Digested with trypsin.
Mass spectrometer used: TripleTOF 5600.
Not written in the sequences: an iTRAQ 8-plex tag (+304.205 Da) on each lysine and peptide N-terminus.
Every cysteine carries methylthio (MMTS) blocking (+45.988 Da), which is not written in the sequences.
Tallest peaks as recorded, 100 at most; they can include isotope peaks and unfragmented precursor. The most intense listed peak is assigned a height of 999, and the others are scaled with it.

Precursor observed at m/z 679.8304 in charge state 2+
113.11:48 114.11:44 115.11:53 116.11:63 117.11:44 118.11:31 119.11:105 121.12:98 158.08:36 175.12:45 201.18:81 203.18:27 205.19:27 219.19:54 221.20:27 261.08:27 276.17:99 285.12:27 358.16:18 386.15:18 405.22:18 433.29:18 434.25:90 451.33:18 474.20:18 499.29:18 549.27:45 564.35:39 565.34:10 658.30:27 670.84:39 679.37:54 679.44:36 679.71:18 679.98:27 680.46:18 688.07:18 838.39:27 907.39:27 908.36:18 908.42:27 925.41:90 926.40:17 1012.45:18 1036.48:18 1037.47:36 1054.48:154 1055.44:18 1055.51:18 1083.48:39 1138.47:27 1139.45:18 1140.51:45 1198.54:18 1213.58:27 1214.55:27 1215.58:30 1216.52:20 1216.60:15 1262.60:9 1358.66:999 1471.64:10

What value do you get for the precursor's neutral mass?
From (m/z − 1.00728) × 2 we get 1357.646 Da.

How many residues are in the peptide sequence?
It has 9 residues.

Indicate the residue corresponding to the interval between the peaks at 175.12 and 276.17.
Measured gap 101.05 versus residue mass 101.05: a match to threonine (T).

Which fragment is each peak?
- reporter, 113.11
- reporter, 114.11
- reporter, 115.11
- reporter, 116.11
- reporter, 117.11
- reporter, 118.11
- reporter, 119.11
- reporter, 121.12
- y1, 175.12
- y2, 276.17
- b1, 434.25
- p-H2O^2+, 670.84
- y7, 838.39
- y8-H2O, 907.39
- y8, 925.41
- b7, 1083.48
- p, 1358.66

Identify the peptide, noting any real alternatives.
ESTNSMETR
Estimated confidence: 98%
Lower-ranked matches: nothing close

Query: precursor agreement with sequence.
Referenced to the computed m/z of 679.8298, the error is +0.9 ppm.

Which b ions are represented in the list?
b1 and b7.

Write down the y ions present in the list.
y1, y2, y7 and y8.

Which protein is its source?
Prefoldin subunit 3 (VBP1, P61758), residues 96 to 104.